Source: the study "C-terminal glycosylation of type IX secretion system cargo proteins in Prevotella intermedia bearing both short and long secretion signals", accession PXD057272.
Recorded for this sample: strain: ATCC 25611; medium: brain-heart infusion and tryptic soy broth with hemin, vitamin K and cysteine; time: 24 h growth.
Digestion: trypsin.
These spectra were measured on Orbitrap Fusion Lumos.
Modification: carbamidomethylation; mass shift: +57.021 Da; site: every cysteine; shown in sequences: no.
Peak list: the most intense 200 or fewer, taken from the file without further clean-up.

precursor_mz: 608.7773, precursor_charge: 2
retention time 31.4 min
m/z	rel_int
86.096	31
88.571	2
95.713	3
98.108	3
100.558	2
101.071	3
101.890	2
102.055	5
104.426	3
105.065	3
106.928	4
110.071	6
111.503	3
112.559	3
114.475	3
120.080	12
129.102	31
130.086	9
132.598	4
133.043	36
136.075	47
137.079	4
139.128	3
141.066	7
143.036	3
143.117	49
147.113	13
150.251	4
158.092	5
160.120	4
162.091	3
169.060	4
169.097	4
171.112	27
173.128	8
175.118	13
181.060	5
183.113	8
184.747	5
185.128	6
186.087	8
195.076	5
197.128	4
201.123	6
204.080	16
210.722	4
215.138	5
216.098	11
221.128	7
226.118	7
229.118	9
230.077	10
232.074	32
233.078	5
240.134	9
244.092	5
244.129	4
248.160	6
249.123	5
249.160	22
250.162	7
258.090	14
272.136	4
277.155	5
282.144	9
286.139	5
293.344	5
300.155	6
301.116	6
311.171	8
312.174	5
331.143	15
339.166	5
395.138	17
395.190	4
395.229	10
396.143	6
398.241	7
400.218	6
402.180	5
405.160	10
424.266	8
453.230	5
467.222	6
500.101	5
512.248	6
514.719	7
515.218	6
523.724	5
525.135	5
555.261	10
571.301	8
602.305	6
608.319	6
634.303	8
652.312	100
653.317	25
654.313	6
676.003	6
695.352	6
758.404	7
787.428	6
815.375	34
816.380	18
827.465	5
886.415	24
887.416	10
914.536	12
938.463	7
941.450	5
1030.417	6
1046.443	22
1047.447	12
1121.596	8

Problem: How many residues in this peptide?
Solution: Residue count: 10.

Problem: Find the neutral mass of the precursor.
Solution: Computed: 1215.540 Da. Method: (m/z − 1.00728) × 2.

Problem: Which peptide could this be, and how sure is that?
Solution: AVCAYPCFTK
Chance of being right: 99%

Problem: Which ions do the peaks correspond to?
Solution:
F immonium 120.08
y1-H2O 129.10
y1-NH3 130.09
C(cam) immonium 133.04
Y immonium 136.08
Y immonium M+1 137.08
a2 143.12
y1 147.11
b2 171.11
y2 248.16
b3 331.14
internal-CAY 395.14
y3 395.23
internal-CAY M+1 396.14
b4 402.18
internal-PCF 405.16
y8-H2O++ 514.72
y8-H2O++ M+1 515.22
y8++ 523.72
y4 555.26
y5-H2O 634.30
y5 652.31
y5 M+1 653.32
y6 815.38
y6 M+1 816.38
y7 886.42
y7 M+1 887.42
y8 1046.44
y8 M+1 1047.45

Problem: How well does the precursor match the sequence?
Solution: The m/z calculates to 608.7781, so the error is -1.3 ppm.

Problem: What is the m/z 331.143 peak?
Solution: It is b3 at m/z 331.143: the first 3 residues (AVC), charge 1+.

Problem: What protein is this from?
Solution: Deoxyribose-phosphate aldolase (deoC, A0A2A6EIM3), residues 94 to 103; the same sequence is also encoded elsewhere (other genes: 1).

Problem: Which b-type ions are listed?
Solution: b2, b3 and b4.